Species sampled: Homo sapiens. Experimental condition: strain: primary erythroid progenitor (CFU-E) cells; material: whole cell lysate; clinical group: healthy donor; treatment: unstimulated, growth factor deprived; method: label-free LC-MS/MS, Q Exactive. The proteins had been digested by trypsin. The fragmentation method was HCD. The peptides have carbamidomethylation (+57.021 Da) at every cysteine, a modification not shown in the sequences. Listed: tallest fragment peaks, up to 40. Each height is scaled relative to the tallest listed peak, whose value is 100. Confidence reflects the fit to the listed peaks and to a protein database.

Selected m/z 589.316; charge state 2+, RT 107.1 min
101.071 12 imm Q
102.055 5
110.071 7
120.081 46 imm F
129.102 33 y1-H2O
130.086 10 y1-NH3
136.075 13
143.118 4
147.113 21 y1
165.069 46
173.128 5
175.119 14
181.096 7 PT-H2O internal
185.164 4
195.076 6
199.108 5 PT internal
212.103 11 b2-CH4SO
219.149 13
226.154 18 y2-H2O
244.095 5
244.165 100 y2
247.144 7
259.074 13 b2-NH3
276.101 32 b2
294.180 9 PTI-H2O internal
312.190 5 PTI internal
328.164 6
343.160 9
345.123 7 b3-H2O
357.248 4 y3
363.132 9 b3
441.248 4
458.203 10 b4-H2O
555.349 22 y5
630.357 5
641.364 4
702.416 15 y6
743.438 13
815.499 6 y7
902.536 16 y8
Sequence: M(ox)QSIFPTIPK
Conf.: almost certain
Alternatives: none
Mods: oxidation on M1
Calculated mass: 1176.6213 Da
Protein match: Transmembrane protein 242 (TMEM242, Q9NWH2)
Species: Homo sapiens
Precursor neutral mass: 1176.617 Da
Residues whose order the peaks leave open: M1-Q2, P6-T7